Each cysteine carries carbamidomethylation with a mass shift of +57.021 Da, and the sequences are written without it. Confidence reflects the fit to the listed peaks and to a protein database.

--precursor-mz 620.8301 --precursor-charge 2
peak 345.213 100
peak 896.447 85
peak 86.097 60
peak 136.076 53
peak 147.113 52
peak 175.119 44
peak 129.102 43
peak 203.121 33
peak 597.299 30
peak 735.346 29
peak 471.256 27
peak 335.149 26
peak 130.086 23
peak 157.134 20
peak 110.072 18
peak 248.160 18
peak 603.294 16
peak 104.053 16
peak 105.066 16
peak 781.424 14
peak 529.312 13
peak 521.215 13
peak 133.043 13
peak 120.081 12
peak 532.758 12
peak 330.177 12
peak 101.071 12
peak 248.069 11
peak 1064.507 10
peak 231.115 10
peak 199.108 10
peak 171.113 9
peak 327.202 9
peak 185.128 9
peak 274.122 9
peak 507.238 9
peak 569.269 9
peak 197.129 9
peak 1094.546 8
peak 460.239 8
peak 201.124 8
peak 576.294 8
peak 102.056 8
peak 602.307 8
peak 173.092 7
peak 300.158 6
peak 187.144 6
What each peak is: 147.11 -> y1 +K | 248.16 -> y2 +T | 345.21 -> y3 +P | 460.24 -> y4 +D | 471.26 -> y8²⁺ | 185.13 -> b2 +AL | 300.16 -> b3 +D | 781.42 -> b7 | 896.45 -> b8 +D | 1094.55 -> b10 +PT | 129.10 -> y1-H2O | 130.09 -> y1-NH3 | 327.20 -> y3-H2O | 157.13 -> a2 | 171.11 -> PT-CO internal | 199.11 -> PT internal | 86.10 -> immonium L/I
Best candidate: ALDIRPDDPTK [high]
Modifications: none
Calculated monoisotopic mass: 1239.6459 Da
Mass error: -0.2 ppm
Explained intensity: 51%
Organism: Giardia intestinalis

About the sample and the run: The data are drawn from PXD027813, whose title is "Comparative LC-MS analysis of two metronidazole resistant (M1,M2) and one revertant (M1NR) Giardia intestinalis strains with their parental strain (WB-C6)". The biological source of the sample is Giardia lamblia ATCC 50803. The sample: material: trophozoite cells; medium: TYI-S-33; strain: WB-C6; genotype: parental, metronidazole sensitive. Cleaved with trypsin. Data were collected with HCD fragmentation on Q Exactive Plus.